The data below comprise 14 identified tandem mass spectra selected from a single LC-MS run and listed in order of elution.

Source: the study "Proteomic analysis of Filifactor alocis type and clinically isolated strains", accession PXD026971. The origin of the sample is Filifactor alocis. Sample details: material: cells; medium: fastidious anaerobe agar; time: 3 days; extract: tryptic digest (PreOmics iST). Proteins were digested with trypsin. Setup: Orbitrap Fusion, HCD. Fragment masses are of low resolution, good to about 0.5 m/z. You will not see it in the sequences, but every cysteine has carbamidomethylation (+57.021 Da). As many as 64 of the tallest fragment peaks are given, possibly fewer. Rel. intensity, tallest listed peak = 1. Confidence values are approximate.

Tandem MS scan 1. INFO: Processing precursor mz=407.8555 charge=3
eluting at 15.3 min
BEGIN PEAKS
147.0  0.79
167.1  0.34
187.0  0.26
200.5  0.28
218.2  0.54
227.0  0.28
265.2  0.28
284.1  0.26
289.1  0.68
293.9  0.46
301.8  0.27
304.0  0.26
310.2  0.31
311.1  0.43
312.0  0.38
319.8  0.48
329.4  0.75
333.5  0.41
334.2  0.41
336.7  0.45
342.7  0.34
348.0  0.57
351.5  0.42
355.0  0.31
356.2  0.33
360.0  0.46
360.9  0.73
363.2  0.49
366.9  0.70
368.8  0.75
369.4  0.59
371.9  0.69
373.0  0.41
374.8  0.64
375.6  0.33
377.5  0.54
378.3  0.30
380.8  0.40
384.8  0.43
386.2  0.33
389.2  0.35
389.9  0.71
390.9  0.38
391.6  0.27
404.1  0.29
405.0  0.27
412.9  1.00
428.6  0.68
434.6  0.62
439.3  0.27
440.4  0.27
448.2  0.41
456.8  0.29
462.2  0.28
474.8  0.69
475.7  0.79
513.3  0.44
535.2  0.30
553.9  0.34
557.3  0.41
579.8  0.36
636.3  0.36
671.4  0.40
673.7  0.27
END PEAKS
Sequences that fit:
#1 DGRVENM(+15.99)DAAK: 99%
Formula: C47H80N16O20S | Mass error: -0.7 ppm | Backbone bonds with an ion: 7 of 10 | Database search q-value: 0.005
Explained peaks:
* 147.0 = y1+
* 218.2 = y2+
* 289.1 = y3+
* 404.1 = y4+
* 333.5 = y6++
* 553.9 = y10++
* 557.3 = b5+
* 671.4 = b6+

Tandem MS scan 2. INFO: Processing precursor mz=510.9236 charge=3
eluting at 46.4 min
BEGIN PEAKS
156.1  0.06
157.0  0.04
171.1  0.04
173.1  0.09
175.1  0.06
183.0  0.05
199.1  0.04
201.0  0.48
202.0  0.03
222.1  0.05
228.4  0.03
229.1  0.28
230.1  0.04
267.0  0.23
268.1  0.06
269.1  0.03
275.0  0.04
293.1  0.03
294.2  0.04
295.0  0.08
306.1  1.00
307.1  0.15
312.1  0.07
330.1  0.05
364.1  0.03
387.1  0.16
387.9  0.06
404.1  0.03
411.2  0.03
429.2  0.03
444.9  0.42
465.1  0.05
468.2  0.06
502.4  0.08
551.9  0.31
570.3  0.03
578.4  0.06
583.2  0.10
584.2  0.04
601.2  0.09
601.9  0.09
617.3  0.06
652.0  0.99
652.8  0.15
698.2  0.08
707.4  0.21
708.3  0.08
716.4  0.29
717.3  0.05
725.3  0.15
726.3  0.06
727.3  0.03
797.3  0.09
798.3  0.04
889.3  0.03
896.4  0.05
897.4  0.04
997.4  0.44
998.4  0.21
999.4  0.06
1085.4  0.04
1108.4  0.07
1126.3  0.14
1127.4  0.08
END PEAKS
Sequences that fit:
#1 VETVVDDRPVDMR: 99%
Formula: C63H107N19O23S | Mass error: -1.2 ppm | Backbone bonds with an ion: 9 of 12 | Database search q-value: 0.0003
Explained peaks:
* 175.1 = y1+
* 306.1 = y2+
* 617.3 = y5+
* 387.1 = y6++
* 444.9 = y7++
* 551.9 = y9++
* 601.2 = y10++
* 652.0 = y11++
* 716.4 = y12++
* 229.1 = b2+
* 330.1 = b3+
* 429.2 = b4+
* 404.1 = y3-NH3+
* 707.4 = y12-H2O++
* 312.1 = b3-H2O+
* 411.2 = b4-H2O+
* 201.0 = a2+

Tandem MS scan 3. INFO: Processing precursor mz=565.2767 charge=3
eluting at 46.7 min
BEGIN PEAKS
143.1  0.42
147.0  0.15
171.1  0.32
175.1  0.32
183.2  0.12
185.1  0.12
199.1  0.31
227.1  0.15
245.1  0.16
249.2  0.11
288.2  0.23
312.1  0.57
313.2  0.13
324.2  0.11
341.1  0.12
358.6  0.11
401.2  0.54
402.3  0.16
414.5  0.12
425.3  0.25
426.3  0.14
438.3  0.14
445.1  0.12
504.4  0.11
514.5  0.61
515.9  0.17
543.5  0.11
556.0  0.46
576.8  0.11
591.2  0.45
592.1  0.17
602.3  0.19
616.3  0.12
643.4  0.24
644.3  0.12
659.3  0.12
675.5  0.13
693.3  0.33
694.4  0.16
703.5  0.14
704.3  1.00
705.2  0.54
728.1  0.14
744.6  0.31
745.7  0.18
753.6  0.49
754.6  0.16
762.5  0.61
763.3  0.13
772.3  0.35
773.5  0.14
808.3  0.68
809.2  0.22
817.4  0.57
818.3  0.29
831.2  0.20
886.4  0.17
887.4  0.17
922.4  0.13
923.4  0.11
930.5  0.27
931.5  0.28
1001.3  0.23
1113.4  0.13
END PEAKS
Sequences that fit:
#1 GIDRSNENDEYLIR: 99%
Formula: C70H112N22O27 | Mass error: +0.9 ppm | Backbone bonds with an ion: 8 of 13 | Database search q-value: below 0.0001
Explained peaks:
* 175.1 = y1+
* 288.2 = y2+
* 401.2 = y3+
* 693.3 = y5+
* 808.3 = y6+
* 922.4 = y7+
* 762.5 = y12++
* 171.1 = b2+
* 643.4 = b6+
* 772.3 = b7+
* 886.4 = b8+
* 1001.3 = b9+
* 704.3 = b12++
* 143.1 = a2+
* 402.3 = y3+ isotope
* 644.3 = b6+ isotope
* 694.4 = y5+ isotope
* 773.5 = b7+ isotope
* 809.2 = y6+ isotope

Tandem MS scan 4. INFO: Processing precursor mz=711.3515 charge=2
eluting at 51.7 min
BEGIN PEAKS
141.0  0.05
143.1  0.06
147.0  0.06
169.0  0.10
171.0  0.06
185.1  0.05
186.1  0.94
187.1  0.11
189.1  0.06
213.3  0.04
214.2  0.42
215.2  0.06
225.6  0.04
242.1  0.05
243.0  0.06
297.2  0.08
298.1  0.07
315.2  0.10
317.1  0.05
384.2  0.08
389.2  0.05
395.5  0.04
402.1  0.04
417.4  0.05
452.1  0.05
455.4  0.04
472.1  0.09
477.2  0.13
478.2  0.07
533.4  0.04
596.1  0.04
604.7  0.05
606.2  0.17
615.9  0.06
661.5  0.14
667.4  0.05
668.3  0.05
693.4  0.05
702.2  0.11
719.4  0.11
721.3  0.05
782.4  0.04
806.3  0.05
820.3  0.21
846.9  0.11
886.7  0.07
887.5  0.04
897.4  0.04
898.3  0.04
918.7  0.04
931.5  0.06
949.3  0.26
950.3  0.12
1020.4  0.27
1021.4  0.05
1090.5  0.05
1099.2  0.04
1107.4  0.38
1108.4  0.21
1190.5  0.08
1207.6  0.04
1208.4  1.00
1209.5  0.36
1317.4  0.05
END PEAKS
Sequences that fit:
#1 NVTSAETIECGLK: 99%
Formula: C58H100N16O23S | Mass error: +1.2 ppm | Backbone bonds with an ion: 10 of 12 | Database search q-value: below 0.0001
Explained peaks:
* 147.0 = y1+
* 317.1 = y3+
* 477.2 = y4+
* 606.2 = y5+
* 719.4 = y6+
* 820.3 = y7+
* 949.3 = y8+
* 1020.4 = y9+
* 1107.4 = y10+
* 1208.4 = y11+
* 604.7 = y11++
* 214.2 = b2+
* 315.2 = b3+
* 402.1 = b4+
* 242.1 = y2-H2O+
* 243.0 = y2-NH3+
* 931.5 = y8-H2O+
* 1090.5 = y10-NH3+
* 1190.5 = y11-H2O+
* 297.2 = b3-H2O+
* 384.2 = b4-H2O+
* 186.1 = a2+
* 702.2 = parent-H2O++
* 950.3 = y8+ isotope
* 1021.4 = y9+ isotope
* 1108.4 = y10+ isotope
* 1209.5 = y11+ isotope

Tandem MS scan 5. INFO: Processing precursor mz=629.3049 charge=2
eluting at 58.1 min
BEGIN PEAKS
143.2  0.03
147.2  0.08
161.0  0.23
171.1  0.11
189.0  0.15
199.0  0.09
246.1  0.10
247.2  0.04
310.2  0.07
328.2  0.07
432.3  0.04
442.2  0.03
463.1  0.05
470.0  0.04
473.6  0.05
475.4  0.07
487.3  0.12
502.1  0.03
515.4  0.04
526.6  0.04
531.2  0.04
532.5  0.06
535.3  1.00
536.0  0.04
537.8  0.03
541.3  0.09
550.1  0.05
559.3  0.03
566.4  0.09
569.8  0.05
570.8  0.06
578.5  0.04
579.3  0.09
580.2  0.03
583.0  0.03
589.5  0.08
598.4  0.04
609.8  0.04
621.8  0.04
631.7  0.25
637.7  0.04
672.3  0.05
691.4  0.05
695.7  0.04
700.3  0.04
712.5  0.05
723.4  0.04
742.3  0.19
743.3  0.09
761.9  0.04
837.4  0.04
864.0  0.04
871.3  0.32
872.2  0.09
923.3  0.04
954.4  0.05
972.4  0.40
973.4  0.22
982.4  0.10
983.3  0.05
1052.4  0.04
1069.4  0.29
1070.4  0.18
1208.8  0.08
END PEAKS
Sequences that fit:
#1 TSPTEYFGEVK: 99%
Formula: C57H84N12O20 | Mass error: +2.2 ppm | Backbone bonds with an ion: 8 of 10 | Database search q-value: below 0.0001
Explained peaks:
* 147.2 = y1+
* 246.1 = y2+
* 432.3 = y4+
* 579.3 = y5+
* 742.3 = y6+
* 871.3 = y7+
* 972.4 = y8+
* 1069.4 = y9+
* 535.3 = y9++
* 189.0 = b2+
* 954.4 = y8-H2O+
* 1052.4 = y9-NH3+
* 171.1 = b2-H2O+
* 161.0 = a2+
* 580.2 = y5+ isotope
* 743.3 = y6+ isotope
* 872.2 = y7+ isotope
* 973.4 = y8+ isotope
* 1070.4 = y9+ isotope

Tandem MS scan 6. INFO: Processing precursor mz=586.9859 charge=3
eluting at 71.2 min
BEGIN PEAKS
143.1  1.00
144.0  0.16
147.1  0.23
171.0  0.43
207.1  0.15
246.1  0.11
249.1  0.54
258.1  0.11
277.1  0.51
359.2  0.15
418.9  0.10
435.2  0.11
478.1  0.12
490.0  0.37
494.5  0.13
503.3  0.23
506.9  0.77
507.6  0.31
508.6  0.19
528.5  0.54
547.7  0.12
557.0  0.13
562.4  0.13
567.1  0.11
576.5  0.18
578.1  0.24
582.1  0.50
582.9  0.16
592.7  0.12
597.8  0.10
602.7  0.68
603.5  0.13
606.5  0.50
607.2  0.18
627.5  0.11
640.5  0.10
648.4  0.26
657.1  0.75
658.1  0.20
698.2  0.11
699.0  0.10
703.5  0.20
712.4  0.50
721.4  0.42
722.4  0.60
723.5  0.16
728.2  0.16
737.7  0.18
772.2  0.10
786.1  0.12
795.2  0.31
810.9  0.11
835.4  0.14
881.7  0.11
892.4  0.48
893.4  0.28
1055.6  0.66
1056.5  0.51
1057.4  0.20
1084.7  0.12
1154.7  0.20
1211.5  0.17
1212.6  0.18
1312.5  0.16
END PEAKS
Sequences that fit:
#1 AVFETGVYGLHPELVK: 99%
Formula: C83H127N19O23 | Mass error: +0.4 ppm | Backbone bonds with an ion: 12 of 15 | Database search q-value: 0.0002
Explained peaks:
* 147.1 = y1+
* 246.1 = y2+
* 359.2 = y3+
* 722.4 = y6+
* 835.4 = y7+
* 892.4 = y8+
* 1055.6 = y9+
* 528.5 = y9++
* 1154.7 = y10+
* 578.1 = y10++
* 606.5 = y11++
* 657.1 = y12++
* 721.4 = y13++
* 795.2 = y14++
* 171.0 = b2+
* 627.5 = b12-H2O++
* 143.1 = a2+
* 723.5 = y6+ isotope
* 893.4 = y8+ isotope
* 1056.5 = y9+ isotope

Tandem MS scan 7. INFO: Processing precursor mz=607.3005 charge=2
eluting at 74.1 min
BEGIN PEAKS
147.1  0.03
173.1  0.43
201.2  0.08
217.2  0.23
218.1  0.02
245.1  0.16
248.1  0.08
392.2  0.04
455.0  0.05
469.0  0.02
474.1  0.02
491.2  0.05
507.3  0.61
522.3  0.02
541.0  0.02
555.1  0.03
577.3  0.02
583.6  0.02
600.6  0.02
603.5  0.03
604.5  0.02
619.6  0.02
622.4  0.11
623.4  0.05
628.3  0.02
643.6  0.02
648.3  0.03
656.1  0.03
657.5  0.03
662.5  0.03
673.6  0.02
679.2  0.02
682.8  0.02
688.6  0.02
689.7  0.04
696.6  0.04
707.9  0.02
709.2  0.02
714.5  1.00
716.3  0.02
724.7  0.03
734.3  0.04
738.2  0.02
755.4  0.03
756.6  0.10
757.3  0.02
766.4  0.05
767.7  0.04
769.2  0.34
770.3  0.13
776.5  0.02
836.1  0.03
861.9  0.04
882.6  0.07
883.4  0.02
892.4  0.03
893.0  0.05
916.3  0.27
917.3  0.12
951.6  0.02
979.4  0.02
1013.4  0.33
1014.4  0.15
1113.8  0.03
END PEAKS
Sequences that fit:
#1 SIPFFMNETK: 99%
Formula: C56H84N12O16S | Mass error: +1.3 ppm | Backbone bonds with an ion: 7 of 9 | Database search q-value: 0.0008
Explained peaks:
* 147.1 = y1+
* 248.1 = y2+
* 491.2 = y4+
* 622.4 = y5+
* 769.2 = y6+
* 916.3 = y7+
* 1013.4 = y8+
* 507.3 = y8++
* 201.2 = b2+
* 474.1 = y4-NH3+
* 173.1 = a2+
* 623.4 = y5+ isotope
* 770.3 = y6+ isotope
* 917.3 = y7+ isotope
* 1014.4 = y8+ isotope

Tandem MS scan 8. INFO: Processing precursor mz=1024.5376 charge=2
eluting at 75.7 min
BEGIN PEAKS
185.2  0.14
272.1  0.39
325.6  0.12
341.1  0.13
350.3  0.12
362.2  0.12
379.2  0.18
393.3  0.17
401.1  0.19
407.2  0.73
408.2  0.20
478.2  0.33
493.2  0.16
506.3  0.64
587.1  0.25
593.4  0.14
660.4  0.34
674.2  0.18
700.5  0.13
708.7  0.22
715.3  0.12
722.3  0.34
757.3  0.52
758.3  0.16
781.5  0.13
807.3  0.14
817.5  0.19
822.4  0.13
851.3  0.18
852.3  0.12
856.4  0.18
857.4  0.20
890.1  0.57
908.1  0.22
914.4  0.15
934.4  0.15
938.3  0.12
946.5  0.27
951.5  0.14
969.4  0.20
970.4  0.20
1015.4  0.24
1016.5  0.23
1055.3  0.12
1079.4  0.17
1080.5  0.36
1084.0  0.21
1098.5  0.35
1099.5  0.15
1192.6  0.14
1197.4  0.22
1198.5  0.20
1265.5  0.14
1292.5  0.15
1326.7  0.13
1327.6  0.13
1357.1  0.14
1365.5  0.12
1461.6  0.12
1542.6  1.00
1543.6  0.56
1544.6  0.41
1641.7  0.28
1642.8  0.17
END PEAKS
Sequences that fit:
#1 GVLHVSEEVEIVGLADEPR: 99%
Formula: C89H146N24O31 | Mass error: +1.0 ppm | Backbone bonds with an ion: 15 of 18 | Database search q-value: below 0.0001
Explained peaks:
* 272.1 = y2+
* 401.1 = y3+
* 587.1 = y5+
* 700.5 = y6+
* 757.3 = y7+
* 856.4 = y8+
* 969.4 = y9+
* 1098.5 = y10+
* 1197.4 = y11+
* 1326.7 = y12+
* 1542.6 = y14+
* 1641.7 = y15+
* 890.1 = y16++
* 946.5 = y17++
* 407.2 = b4+
* 506.3 = b5+
* 593.4 = b6+
* 722.3 = b7+
* 851.3 = b8+
* 1079.4 = b10+
* 1192.6 = b11+
* 1461.6 = b14+
* 951.5 = y9-H2O+
* 379.2 = a4+
* 478.2 = a5+
* 1015.4 = parent-H2O++
* 408.2 = b4+ isotope
* 758.3 = y7+ isotope
* 852.3 = b8+ isotope
* 1099.5 = y10+ isotope
* 1198.5 = y11+ isotope
* 1327.6 = y12+ isotope
* 1543.6 = y14+ isotope
* 1642.8 = y15+ isotope

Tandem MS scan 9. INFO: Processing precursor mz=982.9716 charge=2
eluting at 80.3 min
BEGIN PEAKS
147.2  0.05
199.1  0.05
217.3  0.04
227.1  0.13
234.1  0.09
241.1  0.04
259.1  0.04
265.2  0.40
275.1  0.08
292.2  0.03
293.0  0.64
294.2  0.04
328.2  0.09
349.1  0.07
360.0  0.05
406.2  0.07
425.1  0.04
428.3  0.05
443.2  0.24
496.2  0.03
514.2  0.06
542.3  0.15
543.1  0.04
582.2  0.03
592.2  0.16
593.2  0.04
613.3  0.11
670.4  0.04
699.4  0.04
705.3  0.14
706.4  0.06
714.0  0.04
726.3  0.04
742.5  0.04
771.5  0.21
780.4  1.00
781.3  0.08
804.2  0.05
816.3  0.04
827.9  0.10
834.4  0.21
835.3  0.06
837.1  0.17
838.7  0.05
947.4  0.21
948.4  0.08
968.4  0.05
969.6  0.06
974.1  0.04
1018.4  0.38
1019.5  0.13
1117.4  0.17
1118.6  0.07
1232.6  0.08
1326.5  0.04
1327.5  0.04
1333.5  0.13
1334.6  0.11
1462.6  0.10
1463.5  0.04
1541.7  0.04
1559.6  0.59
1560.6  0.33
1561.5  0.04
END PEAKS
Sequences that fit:
#1 EYIPETDVAIELGGEDSK: 99%
Formula: C85H133N19O34 | Mass error: +1.2 ppm | Backbone bonds with an ion: 12 of 17 | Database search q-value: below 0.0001
Explained peaks:
* 147.2 = y1+
* 234.1 = y2+
* 349.1 = y3+
* 592.2 = y6+
* 705.3 = y7+
* 834.4 = y8+
* 1117.4 = y11+
* 1232.6 = y12+
* 1333.5 = y13+
* 1462.6 = y14+
* 1559.6 = y15+
* 780.4 = y15++
* 837.1 = y16++
* 293.0 = b2+
* 406.2 = b3+
* 816.3 = y8-H2O+
* 1541.7 = y15-H2O+
* 771.5 = y15-H2O++
* 827.9 = y16-H2O++
* 275.1 = b2-H2O+
* 265.2 = a2+
* 947.4 = b8+ or y9+
* 1018.4 = y10+ or b9+
* 974.1 = parent-H2O++
* 593.2 = y6+ isotope
* 706.4 = y7+ isotope
* 835.3 = y8+ isotope
* 1334.6 = y13+ isotope
* 1463.5 = y14+ isotope
* 1560.6 = y15+ isotope

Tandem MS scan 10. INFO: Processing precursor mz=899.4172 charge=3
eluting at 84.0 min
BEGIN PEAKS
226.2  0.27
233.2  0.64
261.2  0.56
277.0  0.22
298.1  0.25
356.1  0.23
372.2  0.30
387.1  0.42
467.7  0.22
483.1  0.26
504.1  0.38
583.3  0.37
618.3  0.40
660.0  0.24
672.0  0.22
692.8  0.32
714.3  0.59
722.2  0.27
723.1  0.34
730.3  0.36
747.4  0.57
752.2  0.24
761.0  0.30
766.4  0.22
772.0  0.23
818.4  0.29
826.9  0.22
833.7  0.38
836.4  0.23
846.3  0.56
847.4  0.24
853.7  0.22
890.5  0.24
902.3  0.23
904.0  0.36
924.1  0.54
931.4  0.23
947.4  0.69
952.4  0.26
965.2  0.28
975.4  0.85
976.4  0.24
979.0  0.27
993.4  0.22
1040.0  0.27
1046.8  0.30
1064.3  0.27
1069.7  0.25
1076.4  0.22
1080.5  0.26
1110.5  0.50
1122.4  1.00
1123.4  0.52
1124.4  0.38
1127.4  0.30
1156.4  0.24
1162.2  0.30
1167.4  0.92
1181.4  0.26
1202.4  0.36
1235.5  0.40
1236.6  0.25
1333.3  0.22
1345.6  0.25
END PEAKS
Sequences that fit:
#1 ADLSPVDSTDSNMQLFEVENGSNVK: 90%
Formula: C112H178N30O45S | Mass error: +0.5 ppm | Backbone bonds with an ion: 10 of 24 | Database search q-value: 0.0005
Explained peaks:
* 504.1 = y5+
* 618.3 = y6+
* 747.4 = y7+
* 846.3 = y8+
* 975.4 = y9+
* 1122.4 = y10+
* 1235.5 = y11+
* 387.1 = b4+
* 583.3 = b6+
* 1202.4 = b12+
* 1040.0 = b19++
* 730.3 = y7-NH3+
* 1345.6 = y12-H2O+
* 722.2 = b14-H2O++
* 847.4 = y8+ isotope
* 976.4 = y9+ isotope
* 1123.4 = y10+ isotope
* 1236.6 = y11+ isotope

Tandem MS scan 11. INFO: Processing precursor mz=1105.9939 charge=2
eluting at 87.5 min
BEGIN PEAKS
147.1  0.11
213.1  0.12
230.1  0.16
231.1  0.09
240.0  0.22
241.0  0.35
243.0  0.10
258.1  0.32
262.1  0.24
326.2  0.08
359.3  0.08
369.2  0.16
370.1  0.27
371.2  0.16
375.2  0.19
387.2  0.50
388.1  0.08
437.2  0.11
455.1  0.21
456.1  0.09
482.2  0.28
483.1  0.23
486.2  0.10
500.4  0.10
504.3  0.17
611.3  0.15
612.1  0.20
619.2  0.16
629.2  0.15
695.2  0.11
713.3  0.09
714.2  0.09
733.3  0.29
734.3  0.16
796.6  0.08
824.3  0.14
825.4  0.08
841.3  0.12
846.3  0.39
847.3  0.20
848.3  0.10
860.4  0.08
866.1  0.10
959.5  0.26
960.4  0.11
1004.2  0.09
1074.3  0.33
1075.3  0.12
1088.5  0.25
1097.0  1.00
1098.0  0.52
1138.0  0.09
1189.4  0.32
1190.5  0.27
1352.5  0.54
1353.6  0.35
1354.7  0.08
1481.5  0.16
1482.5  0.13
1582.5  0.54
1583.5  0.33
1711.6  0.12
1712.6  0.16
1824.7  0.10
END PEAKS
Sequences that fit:
#1 QEELETEYDDLLNDEIDK: 99%
Formula: C93H143N21O41 | Mass error: -0.8 ppm | Backbone bonds with an ion: 16 of 17 | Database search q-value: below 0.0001
Explained peaks:
* 147.1 = y1+
* 262.1 = y2+
* 375.2 = y3+
* 504.3 = y4+
* 619.2 = y5+
* 733.3 = y6+
* 846.3 = y7+
* 959.5 = y8+
* 1074.3 = y9+
* 1189.4 = y10+
* 1352.5 = y11+
* 1481.5 = y12+
* 1582.5 = y13+
* 1711.6 = y14+
* 1824.7 = y15+
* 258.1 = b2+
* 387.2 = b3+
* 500.4 = b4+
* 629.2 = b5+
* 486.2 = y4-H2O+
* 240.0 = b2-H2O+
* 241.0 = b2-NH3+
* 369.2 = b3-H2O+
* 370.1 = b3-NH3+
* 482.2 = b4-H2O+
* 611.3 = b5-H2O+
* 612.1 = b5-NH3+
* 713.3 = b6-NH3+
* 841.3 = b7-H2O+
* 1004.2 = b8-H2O+
* 230.1 = a2+
* 1097.0 = parent-H2O++
* 388.1 = b3+ isotope
* 734.3 = y6+ isotope
* 847.3 = y7+ isotope
* 960.4 = y8+ isotope
* 1075.3 = y9+ isotope
* 1190.5 = y10+ isotope
* 1353.6 = y11+ isotope
* 1482.5 = y12+ isotope
* 1583.5 = y13+ isotope

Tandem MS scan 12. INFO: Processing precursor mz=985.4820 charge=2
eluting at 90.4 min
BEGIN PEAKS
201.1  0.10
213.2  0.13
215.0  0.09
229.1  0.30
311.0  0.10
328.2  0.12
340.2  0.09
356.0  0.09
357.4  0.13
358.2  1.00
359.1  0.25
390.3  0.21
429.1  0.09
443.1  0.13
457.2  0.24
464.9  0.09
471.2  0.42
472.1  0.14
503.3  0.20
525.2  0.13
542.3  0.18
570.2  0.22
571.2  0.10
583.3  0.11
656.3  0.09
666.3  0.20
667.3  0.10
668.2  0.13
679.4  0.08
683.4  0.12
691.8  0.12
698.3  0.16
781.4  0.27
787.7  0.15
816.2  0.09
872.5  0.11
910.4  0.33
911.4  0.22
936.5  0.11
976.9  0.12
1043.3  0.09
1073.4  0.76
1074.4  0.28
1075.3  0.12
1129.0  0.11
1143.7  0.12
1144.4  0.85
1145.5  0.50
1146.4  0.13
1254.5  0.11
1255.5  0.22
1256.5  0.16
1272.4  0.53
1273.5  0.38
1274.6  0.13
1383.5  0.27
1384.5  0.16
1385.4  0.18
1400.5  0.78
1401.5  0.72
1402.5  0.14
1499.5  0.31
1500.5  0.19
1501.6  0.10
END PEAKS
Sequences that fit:
#1 LDELVQQAYEDYLNTR: 99%
Formula: C86H132N22O31 | Mass error: +3.3 ppm | Backbone bonds with an ion: 12 of 15 | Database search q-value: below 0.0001
Explained peaks:
* 390.3 = y3+
* 503.3 = y4+
* 666.3 = y5+
* 781.4 = y6+
* 910.4 = y7+
* 1073.4 = y8+
* 1144.4 = y9+
* 1272.4 = y10+
* 1400.5 = y11+
* 1499.5 = y12+
* 229.1 = b2+
* 358.2 = b3+
* 471.2 = b4+
* 570.2 = b5+
* 698.3 = b6+
* 1254.5 = y10-H2O+
* 1255.5 = y10-NH3+
* 1383.5 = y11-NH3+
* 340.2 = b3-H2O+
* 1043.3 = b9-NH3+
* 201.1 = a2+
* 443.1 = a4+
* 542.3 = a5+
* 359.1 = b3+ isotope
* 472.1 = b4+ isotope
* 571.2 = b5+ isotope
* 667.3 = y5+ isotope
* 911.4 = y7+ isotope
* 1074.4 = y8+ isotope
* 1145.5 = y9+ isotope
* 1256.5 = y10-NH3+ isotope
* 1273.5 = y10+ isotope
* 1384.5 = y11-NH3+ isotope
* 1401.5 = y11+ isotope
* 1500.5 = y12+ isotope

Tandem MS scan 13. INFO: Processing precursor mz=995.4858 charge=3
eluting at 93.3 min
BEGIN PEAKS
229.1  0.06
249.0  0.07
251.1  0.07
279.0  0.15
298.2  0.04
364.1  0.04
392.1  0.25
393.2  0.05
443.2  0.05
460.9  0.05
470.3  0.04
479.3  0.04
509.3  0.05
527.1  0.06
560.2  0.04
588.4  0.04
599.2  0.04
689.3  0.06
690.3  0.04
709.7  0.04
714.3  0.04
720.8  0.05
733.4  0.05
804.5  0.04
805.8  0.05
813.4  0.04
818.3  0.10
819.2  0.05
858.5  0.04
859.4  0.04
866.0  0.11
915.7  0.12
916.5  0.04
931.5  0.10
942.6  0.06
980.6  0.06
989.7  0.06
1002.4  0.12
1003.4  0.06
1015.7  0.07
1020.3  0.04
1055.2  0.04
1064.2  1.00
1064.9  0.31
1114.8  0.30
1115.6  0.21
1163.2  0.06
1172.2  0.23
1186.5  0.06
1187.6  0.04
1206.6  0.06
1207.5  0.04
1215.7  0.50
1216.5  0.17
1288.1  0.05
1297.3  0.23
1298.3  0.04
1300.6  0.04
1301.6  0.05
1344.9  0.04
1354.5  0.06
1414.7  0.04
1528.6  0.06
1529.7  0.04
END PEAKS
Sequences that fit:
#1 YDLYSDTPAEVSDDLNALALETTSRPK: 99%
Formula: C129H202N32O49 | Mass error: +1.9 ppm | Backbone bonds with an ion: 18 of 26 | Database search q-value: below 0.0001
Explained peaks:
* 588.4 = y5+
* 689.3 = y6+
* 818.3 = y7+
* 931.5 = y8+
* 1002.4 = y9+
* 1115.6 = y10+
* 1186.5 = y11+
* 1300.6 = y12+
* 1528.6 = y14+
* 866.0 = y16++
* 915.7 = y17++
* 1015.7 = y19++
* 1064.2 = y20++
* 1114.8 = y21++
* 1172.2 = y22++
* 1215.7 = y23++
* 1297.3 = y24++
* 279.0 = b2+
* 392.1 = b3+
* 470.3 = y4-NH3+
* 251.1 = a2+
* 364.1 = a3+
* 393.2 = b3+ isotope
* 819.2 = y7+ isotope
* 1003.4 = y9+ isotope
* 1187.6 = y11+ isotope
* 1529.7 = y14+ isotope

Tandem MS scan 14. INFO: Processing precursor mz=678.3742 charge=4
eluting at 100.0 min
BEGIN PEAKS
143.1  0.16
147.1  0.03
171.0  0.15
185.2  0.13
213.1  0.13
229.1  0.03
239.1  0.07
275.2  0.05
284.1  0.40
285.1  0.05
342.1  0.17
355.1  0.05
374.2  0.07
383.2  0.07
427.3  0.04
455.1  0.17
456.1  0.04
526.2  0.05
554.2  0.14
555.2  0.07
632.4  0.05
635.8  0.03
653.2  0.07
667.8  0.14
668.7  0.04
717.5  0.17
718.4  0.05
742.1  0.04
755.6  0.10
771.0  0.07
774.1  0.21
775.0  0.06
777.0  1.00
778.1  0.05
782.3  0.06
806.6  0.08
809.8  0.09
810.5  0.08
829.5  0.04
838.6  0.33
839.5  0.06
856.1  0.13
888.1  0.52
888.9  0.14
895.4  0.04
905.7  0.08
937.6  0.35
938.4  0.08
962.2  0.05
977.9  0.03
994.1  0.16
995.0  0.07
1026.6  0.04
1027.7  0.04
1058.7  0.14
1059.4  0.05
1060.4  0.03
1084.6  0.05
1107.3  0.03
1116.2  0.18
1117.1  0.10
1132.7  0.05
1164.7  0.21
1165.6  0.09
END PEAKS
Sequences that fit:
#1 GLLVPDELVVELVADRLM(+15.99)QDDVKK: 99%
Formula: C119H204N30O39S | Mass error: +2.0 ppm | Backbone bonds with an ion: 16 of 23 | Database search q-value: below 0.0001
Explained peaks:
* 147.1 = y1+
* 275.2 = y2+
* 374.2 = y3+
* 632.4 = y10++
* 667.8 = y11++
* 717.5 = y12++
* 774.1 = y13++
* 838.6 = y14++
* 888.1 = y15++
* 937.6 = y16++
* 994.1 = y17++
* 1058.7 = y18++
* 1116.2 = y19++
* 777.0 = y20+++
* 809.8 = y21+++
* 171.0 = b2+
* 284.1 = b3+
* 383.2 = b4+
* 143.1 = a2+
* 1164.7 = y20++ or b11+